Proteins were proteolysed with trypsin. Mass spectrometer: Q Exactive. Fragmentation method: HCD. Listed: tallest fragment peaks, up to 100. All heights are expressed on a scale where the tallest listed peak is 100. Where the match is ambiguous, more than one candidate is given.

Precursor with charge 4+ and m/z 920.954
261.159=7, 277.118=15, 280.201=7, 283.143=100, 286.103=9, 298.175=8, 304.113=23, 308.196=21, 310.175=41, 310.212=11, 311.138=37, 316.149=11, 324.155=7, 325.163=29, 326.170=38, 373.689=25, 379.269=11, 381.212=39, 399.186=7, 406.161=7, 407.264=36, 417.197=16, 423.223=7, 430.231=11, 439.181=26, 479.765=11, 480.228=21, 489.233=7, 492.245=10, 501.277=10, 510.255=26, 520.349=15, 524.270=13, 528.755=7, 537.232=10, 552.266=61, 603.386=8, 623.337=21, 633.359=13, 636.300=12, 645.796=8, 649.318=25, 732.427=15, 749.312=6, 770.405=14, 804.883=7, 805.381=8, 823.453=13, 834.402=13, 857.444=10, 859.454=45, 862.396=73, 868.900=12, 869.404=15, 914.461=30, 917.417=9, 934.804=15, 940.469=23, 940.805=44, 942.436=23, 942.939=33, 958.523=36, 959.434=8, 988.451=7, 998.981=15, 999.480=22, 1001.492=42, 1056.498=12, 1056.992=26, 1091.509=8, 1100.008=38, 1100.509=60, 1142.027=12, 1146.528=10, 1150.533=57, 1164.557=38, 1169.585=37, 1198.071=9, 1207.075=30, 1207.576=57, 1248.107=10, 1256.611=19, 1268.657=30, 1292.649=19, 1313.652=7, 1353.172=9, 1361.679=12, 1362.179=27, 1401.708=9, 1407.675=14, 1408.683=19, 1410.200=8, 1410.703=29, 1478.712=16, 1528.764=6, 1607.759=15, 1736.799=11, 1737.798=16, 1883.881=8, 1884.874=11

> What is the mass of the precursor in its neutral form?
The value is 3679.787 Da, the product of (m/z − 1.00728) and 4.

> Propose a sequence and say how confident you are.
  YFPEPDLPPLVLTSDLFEEADKYSGSFLEAYK (99%)

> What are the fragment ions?
261.159  internal LF
277.118  internal FE
283.143  a2
286.103  internal TSD-H2O
304.113  internal TSD
308.196  internal LPP
310.175  y2
310.212  internal PLV
311.138  b2
316.149  internal SDL
324.155  internal PEP
326.170  internal PDL
381.212  y3
406.161  internal FEE
407.264  internal PPLV
417.197  internal LTSD
423.223  internal PDLP
439.181  internal PEPD
492.245  y4-H2O
510.255  y4
520.349  internal PPLVL
537.232  b4
552.266  internal PEPDL
623.337  y5
633.359  internal PDLPPL
649.318  internal PEPDLP
749.312  b6
770.405  y6
834.402  a7
857.444  y7
862.396  b7
868.900  y15^2
869.404  y15^2 13C
914.461  y8
940.469  y25^3
940.805  y25^3 13C
942.436  y16^2
942.939  y16^2 13C
998.981  y17^2
999.480  y17^2 13C
1001.492  y9
1056.498  b9
1100.008  y19^2
1100.509  y19^2 13C
1142.027  y20-NH3^2
1150.533  y20^2
1164.557  y10
1169.585  b10
1198.071  y21-H2O^2
1207.075  y21^2
1207.576  y21^2 13C
1256.611  y22^2
1268.657  b11
1292.649  y11
1353.172  y24-NH3^2
1361.679  y24^2
1362.179  y24^2 13C
1407.675  y12
1408.683  y12 13C
1410.200  y25^2
1478.712  y13
1607.759  y14
1736.799  y15
1737.798  y15 13C
1883.881  y16
1884.874  y16 13C

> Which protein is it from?
Aspartyl/glutamyl-tRNA(Asn/Gln) amidotransferase subunit B (gatB, B5Y6U9, Coprothermobacter proteolyticus), residues 272 to 303.

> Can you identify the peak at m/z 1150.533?
Ion y20^2 is the peak at m/z 1150.533: the last 20 residues (TSDLFEEADKYSGSFLEAYK), charge 2+.

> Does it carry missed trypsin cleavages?
1, located after K22.

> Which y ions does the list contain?
y2, y3, y4, y5, y6, y7, y8, y9, y10, y11, y12, y13, y14, y15, y16, y17, y19, y20, y21, y22, y24 and y25.